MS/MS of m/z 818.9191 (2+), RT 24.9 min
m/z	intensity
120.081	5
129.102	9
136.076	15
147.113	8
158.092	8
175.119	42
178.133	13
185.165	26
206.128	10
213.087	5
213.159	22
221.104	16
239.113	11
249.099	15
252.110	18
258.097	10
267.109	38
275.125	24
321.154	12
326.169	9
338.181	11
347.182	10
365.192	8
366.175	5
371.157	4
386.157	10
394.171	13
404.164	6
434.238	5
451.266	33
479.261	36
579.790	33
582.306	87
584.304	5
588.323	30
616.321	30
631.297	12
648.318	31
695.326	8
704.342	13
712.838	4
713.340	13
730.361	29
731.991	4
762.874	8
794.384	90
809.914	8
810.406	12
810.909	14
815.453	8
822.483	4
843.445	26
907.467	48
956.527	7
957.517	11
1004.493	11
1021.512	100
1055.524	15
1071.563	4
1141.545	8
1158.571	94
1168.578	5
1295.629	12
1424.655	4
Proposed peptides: {"LVEHHNLPDLMYR": "98%"}
Mods: none
Precursor mass error: +2.7 ppm
Matched intensity: 85%
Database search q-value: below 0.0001
Measured neutral mass: 1635.824 Da
Order not shown by the fragments: L1-V2, P8-D9, L10-M11
Interpreted peaks: y1 (175.12) | y2 (338.18) | y4 (582.31) | y6 (794.38) | y7 (907.47) | y8 (1021.51) | y9 (1158.57) | y9^2 (579.79) | y10 (1295.63) | y10^2 (648.32) | y11^2 (712.84) | b2 (213.16) | b4 (479.26) | b5 (616.32) | b6 (730.36) | b7 (843.45) | b9 (1055.52) | y1-17 (158.09) | y2-17 (321.15) | y8-17 (1004.49) | y9-17 (1141.55) | b6-17 (713.34) | a2 (185.17) | a4 (451.27) | a5 (588.32) | a7 (815.45) | prec-18^2 (809.91) | prec-17^2 (810.41) | internal PD (213.09) | internal EH-28 (239.11) | internal EH-18 (249.10) | internal HN (252.11) | internal EH (267.11) | internal HH (275.13) | internal LPD (326.17) | internal HNL (365.19) | internal VEH (366.18) | internal EHH-18 (386.16) | internal EHH (404.16) | Imm-Y (136.08) | prec-17^2 13C (810.91)

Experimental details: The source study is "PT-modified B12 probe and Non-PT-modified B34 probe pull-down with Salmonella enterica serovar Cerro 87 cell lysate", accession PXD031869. The biological source of the sample is Salmonella enterica subsp. enterica serovar Cerro. Sample conditions: strain: Cerro 87; material: cell lysate pull-down; medium: LB; treatment: PT-modified DNA probe B12 pull-down. Proteins were digested with trypsin. Run on Q Exactive.